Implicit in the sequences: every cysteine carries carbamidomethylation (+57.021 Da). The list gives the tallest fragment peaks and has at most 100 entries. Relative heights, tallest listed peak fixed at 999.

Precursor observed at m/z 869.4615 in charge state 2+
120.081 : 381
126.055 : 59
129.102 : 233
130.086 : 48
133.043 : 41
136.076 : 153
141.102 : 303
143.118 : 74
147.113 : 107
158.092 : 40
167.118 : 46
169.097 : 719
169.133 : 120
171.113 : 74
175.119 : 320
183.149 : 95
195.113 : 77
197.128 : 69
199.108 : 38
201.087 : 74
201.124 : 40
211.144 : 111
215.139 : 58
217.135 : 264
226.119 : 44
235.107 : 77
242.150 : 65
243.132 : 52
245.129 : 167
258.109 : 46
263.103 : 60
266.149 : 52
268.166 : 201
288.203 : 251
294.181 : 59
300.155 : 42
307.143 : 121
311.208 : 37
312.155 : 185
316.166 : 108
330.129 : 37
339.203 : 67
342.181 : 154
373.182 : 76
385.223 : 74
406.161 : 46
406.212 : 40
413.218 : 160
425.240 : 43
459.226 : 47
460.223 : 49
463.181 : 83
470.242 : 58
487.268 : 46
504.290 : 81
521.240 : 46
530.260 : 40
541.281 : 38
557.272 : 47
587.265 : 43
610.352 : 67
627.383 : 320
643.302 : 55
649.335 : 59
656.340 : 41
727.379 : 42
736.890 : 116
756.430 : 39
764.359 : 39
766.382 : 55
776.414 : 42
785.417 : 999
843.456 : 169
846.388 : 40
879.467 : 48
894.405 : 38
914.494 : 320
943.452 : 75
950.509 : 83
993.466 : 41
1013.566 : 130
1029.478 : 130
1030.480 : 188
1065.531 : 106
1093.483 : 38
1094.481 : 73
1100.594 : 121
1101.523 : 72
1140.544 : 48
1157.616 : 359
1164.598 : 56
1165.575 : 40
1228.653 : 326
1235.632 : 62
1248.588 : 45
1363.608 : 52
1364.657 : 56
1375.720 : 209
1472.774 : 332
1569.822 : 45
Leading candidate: PAPPFAGSVASEPLELR 99%
Molecular formula: C79H124N20O24; Mass error: -0.7 ppm; Precursor neutral mass: 1736.908 Da; Peptide ends: one end was not made by the enzyme; Order not fixed by the main ion series: P1-A2, P13-E15
Ions assigned: [(175.12, "y1"), (288.20, "y2"), (627.38, "y5"), (756.43, "y6"), (843.46, "y7"), (914.49, "y8"), (1013.57, "y9"), (1100.59, "y10"), (1157.62, "y11"), (1228.65, "y12"), (1375.72, "y13"), (1472.77, "y14"), (736.89, "y14(2+)"), (1569.82, "y15"), (785.42, "y15(2+)"), (169.10, "b2"), (266.15, "b3"), (158.09, "y1-17"), (610.35, "y5-17"), (776.41, "y15-18(2+)"), (141.10, "a2"), (143.12, "int(VA-28)"), (167.12, "int(PP-28)"), (171.11, "int(VA)"), (183.15, "int(PL-28)"), (195.11, "int(PP)"), (211.14, "int(PL)"), (215.14, "int(LE-28)"), (217.14, "int(PF-28)"), (243.13, "int(LE)"), (245.13, "int(PF)"), (316.17, "int(PFA)"), (342.18, "int(PPF)"), (413.22, "int(APPF)"), (460.22, "int(PFAGS)"), (470.24, "int(PPFAG)"), (557.27, "int(PPFAGS)"), (120.08, "imm(F)")]

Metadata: Cleaved with trypsin. Tandem mass spectra were obtained on Q Exactive.